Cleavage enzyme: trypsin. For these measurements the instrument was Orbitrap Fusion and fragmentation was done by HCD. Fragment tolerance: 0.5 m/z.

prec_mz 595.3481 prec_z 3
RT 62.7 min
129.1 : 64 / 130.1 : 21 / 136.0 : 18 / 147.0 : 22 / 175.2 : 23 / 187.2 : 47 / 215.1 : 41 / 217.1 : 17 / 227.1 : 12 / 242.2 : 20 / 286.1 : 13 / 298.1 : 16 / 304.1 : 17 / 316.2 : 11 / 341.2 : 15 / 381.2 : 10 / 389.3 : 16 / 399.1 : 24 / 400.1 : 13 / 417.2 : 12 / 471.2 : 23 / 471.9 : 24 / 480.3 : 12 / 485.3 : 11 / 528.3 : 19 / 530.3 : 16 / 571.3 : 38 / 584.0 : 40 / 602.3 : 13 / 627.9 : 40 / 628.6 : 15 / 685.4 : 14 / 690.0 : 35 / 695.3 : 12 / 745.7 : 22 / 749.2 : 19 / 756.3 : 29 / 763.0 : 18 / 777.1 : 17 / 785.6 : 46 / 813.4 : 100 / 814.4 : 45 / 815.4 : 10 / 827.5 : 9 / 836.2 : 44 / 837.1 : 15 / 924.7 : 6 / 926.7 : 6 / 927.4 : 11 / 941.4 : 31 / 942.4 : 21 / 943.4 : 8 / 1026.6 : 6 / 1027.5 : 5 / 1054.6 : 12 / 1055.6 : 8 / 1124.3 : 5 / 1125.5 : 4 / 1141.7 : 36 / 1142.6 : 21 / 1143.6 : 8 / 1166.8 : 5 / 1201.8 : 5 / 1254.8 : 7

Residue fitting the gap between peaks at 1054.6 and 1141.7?
Between the peaks lies a gap of 87.1, matching serine (S), for which the residue mass is 87.0.

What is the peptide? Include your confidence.
ITDSLISLKGPNSIIGR (99%)

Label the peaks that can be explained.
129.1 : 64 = ? / 130.1 : 21 = ? / 136.0 : 18 = ? / 147.0 : 22 = ? / 175.2 : 23 = y1 / 187.2 : 47 = a2 / 215.1 : 41 = b2 / 217.1 : 17 = ? / 227.1 : 12 = ? / 242.2 : 20 = ? / 286.1 : 13 = ? / 298.1 : 16 = ? / 304.1 : 17 = ? / 316.2 : 11 = ? / 341.2 : 15 = ? / 381.2 : 10 = ? / 389.3 : 16 = ? / 399.1 : 24 = ? / 400.1 : 13 = ? / 417.2 : 12 = b4 / 471.2 : 23 = y9++ / 471.9 : 24 = ? / 480.3 : 12 = ? / 485.3 : 11 = ? / 528.3 : 19 = y5-NH3 or y10++ / 530.3 : 16 = b5 / 571.3 : 38 = y11++ / 584.0 : 40 = ? / 602.3 : 13 = ? / 627.9 : 40 = y12++ / 628.6 : 15 = ? / 685.4 : 14 = ? / 690.0 : 35 = ? / 695.3 : 12 = ? / 745.7 : 22 = ? / 749.2 : 19 = ? / 756.3 : 29 = y7 / 763.0 : 18 = ? / 777.1 : 17 = b15++ / 785.6 : 46 = y15++ / 813.4 : 100 = y8 / 814.4 : 45 = y8 M+1 / 815.4 : 10 = ? / 827.5 : 9 = ? / 836.2 : 44 = y16++ / 837.1 : 15 = ? / 924.7 : 6 = ? / 926.7 : 6 = ? / 927.4 : 11 = ? / 941.4 : 31 = y9 / 942.4 : 21 = y9 M+1 / 943.4 : 8 = ? / 1026.6 : 6 = ? / 1027.5 : 5 = ? / 1054.6 : 12 = y10 / 1055.6 : 8 = y10 M+1 / 1124.3 : 5 = ? / 1125.5 : 4 = ? / 1141.7 : 36 = y11 / 1142.6 : 21 = y11 M+1 / 1143.6 : 8 = ? / 1166.8 : 5 = ? / 1201.8 : 5 = ? / 1254.8 : 7 = y12

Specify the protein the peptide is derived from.
Superoxide dismutase [Cu-Zn] B (sod1-b, P15107), residues 97 to 113.

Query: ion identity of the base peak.
m/z: 813.4 | Ion: y8 | Description: the last 8 residues (GPNSIIGR), charge 1+

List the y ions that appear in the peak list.
y1, y7, y8, y9, y10, y11, y12, y15 and y16.

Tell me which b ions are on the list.
b2, b4, b5 and b15.